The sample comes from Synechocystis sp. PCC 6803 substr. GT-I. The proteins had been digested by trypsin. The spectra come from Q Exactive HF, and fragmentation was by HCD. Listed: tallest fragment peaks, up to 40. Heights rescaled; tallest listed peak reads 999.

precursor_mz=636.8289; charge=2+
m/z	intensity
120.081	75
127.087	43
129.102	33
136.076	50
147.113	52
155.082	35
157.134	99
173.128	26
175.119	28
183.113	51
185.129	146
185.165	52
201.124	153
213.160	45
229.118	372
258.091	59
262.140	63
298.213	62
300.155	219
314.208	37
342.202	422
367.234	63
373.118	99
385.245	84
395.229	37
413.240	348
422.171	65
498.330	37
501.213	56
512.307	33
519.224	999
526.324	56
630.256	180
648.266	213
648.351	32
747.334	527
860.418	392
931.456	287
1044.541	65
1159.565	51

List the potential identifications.
LDLAIVEPC(cam)DK (confidence 99%)

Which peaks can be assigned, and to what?
y_1-H2O+ 129.102, y_1+ 147.113, int. LA-CO 157.134, int. LA 185.129, int. IV-CO 185.165, a_2+ 201.124, int. IV 213.160, b_2+ 229.118, int. PC(cam) 258.091, y_2+ 262.140, int. LAI 298.213, int. DLA 300.155, a_3+ 314.208, b_3+ 342.202, int. PC(cam)D 373.118, a_4+ 385.245, b_4-H2O+ 395.229, b_4+ 413.240, y_3+ 422.171, a_5+ 498.330, y_4-H2O+ 501.213, y_4+ 519.224, b_5+ 526.324, y_5-H2O+ 630.256, y_5+ 648.266, y_6+ 747.334, y_7+ 860.418, y_8+ 931.456, y_9+ 1044.541, y_10+ 1159.565

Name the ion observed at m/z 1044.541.
At m/z 1044.541 the ion is y_9+, which denotes the last 9 residues (LAIVEPCDK), charge 1+.